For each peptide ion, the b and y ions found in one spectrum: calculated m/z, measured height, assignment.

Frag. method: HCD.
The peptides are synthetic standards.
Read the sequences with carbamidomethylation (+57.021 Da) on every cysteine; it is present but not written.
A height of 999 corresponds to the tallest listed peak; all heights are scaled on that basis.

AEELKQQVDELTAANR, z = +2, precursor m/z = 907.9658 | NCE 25
pk 175.1190 168 <y1>
pk 201.0870 76 <b2>
pk 289.1619 160 <y2>
pk 330.1296 487 <b3>
pk 360.1990 282 <y3>
pk 431.2361 286 <y4>
pk 443.2137 509 <b4>
pk 532.2838 313 <y5>
pk 571.3086 252 <b5>
pk 645.3679 229 <y6>
pk 686.8626 526 <y12++>
pk 699.3672 440 <b6>
pk 743.4046 658 <y13++>
pk 774.4105 501 <y7>
pk 807.9259 593 <y14++>
pk 827.4258 266 <b7>
pk 889.4374 671 <y8>
pk 926.4942 378 <b8>
pk 988.5058 437 <y9>
pk 1041.5211 349 <b9>
pk 1116.5643 636 <y10>
pk 1170.5637 44 <b10>
pk 1244.6229 999 <y11>
pk 1283.6478 162 <b11>
pk 1372.7179 179 <y12>
pk 1384.6954 60 <b12>

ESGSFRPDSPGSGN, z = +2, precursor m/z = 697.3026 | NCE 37
pk 133.0608 678 <y1>
pk 190.0822 314 <y2>
pk 217.0819 115 <b2>
pk 274.1034 21 <b3>
pk 277.1143 178 <y3>
pk 334.1357 61 <y4>
pk 361.1354 41 <b4>
pk 431.1885 799 <y5>
pk 482.2120 30 <b9++>
pk 518.2205 104 <y6>
pk 559.2491 18 <b11++>
pk 602.7651 13 <b12++>
pk 664.3049 332 <b6>
pk 730.3002 76 <y8>
pk 761.3577 16 <b7>
pk 876.3846 999 <b8>
pk 886.4013 112 <y9>
pk 963.4166 410 <b9>
pk 1033.4697 98 <y10>
pk 1117.4908 181 <b11>
pk 1120.5018 55 <y11>
pk 1177.5232 165 <y12>
pk 1204.5229 75 <b12>
pk 1261.5443 56 <b13>
pk 1264.5553 24 <y13>

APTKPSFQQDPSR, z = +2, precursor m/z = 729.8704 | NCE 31
pk 169.0972 127 <b2>
pk 270.1448 160 <b3>
pk 359.2037 434 <y3>
pk 398.2398 120 <b4>
pk 531.2542 67 <y9++>
pk 595.3016 130 <y10++>
pk 694.3519 110 <y12++>
pk 877.4163 45 <y7>
pk 964.4483 37 <y8>
pk 1061.5011 999 <y9>
pk 1100.5371 95 <b10>
pk 1290.6437 80 <y11>

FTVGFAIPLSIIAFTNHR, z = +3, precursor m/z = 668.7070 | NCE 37
pk 175.1190 269 <y1>
pk 249.1234 199 <b2>
pk 312.1779 142 <y2>
pk 373.1906 59 <y6++>
pk 405.2133 49 <b4>
pk 426.2208 46 <y3>
pk 486.2747 43 <y8++>
pk 527.2685 122 <y4>
pk 529.7907 61 <y9++>
pk 634.8591 124 <y11++>
pk 674.3369 325 <y5>
pk 691.4012 56 <y12++>
pk 745.3740 558 <y6>
pk 858.4581 465 <y7>
pk 971.5421 172 <y8>
pk 1058.5741 344 <y9>
pk 1171.6582 130 <y10>
pk 1268.7109 999 <y11>